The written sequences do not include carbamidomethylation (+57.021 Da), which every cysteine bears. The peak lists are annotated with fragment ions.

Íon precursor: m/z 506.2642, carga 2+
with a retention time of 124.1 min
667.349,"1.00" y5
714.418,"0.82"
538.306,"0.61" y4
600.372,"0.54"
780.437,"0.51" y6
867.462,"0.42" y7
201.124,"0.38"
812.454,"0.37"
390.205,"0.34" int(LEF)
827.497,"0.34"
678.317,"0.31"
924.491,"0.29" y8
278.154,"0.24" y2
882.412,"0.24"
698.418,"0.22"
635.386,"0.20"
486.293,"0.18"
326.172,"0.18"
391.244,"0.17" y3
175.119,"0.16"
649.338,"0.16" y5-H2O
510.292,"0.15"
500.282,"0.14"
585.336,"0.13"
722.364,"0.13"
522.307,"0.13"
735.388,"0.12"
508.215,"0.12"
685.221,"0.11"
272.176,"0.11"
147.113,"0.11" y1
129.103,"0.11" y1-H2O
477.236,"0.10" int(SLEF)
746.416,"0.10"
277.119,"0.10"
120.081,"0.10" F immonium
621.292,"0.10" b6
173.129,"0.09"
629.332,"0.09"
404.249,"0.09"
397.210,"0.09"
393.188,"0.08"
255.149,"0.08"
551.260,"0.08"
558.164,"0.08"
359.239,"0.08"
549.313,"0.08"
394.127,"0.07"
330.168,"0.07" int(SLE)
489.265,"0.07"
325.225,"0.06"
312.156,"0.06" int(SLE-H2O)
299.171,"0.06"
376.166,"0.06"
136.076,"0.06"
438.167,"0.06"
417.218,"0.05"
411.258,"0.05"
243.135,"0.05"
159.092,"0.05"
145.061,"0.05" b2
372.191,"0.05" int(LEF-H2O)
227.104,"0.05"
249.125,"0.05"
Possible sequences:
1. SGSLEFLMK, probability 99%
Modifications: none | Calculated monoisotopic mass: 1010.5107 Da | Mass error: +3.1 ppm | Intensity explained: 40% | Bonds covered: 8 of 8 | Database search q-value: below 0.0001 | Organism: Toxoplasma gondii | Measured neutral mass: 1010.514 Da

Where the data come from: Species in the dataset: Homo sapiens and Toxoplasma gondii RH. Conditions of this sample: strain: RH AP2XII-1 mAID / AP2XI-2 mAID; material: infected human foreskin fibroblast cells; genotype: AP2XII-1 and AP2XI-2 conditional double knockdown (auxin-inducible degron); treatment: indole-3-acetic acid (AP2 depletion); time: 48 h; medium: DMEM with 10% fetal bovine serum. Enzyme used for proteolysis: trypsin. Source instrument: Q Exactive HF.